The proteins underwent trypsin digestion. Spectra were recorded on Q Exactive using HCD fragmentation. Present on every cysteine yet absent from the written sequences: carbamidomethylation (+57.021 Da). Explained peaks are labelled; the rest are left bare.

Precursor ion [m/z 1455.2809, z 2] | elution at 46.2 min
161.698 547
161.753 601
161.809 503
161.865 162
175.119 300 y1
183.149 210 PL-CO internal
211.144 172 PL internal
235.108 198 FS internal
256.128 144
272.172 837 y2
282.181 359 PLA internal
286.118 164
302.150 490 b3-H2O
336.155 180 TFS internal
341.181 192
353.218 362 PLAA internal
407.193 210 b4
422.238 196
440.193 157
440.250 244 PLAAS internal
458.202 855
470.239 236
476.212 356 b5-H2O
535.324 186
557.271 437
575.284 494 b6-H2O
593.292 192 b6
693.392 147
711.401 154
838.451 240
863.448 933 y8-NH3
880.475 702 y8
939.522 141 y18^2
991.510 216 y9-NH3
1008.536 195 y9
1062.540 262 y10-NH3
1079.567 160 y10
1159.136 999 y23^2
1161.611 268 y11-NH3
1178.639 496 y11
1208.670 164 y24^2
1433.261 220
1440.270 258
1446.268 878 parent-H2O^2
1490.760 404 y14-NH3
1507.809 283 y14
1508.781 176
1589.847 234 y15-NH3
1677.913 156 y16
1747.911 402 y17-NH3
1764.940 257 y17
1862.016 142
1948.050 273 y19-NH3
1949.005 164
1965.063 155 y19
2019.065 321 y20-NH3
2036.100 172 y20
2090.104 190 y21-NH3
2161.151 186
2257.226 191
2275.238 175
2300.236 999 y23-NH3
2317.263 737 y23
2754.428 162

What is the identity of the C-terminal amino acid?
R = arginine.

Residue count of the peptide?
Number of residues: 29.

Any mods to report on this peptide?
Modifications to report: none.

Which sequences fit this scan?
ATFSSVPLAASISAVSLEVAQPGPSNRPR 99%

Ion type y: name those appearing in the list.
y1, y2, y8, y9, y10, y11, y14, y16, y17, y18, y19, y20, y23 and y24.

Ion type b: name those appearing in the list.
b4 and b6.

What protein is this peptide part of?
Basement membrane-specific heparan sulfate proteoglycan core protein (HSPG2, P98160), residues 1495 to 1523.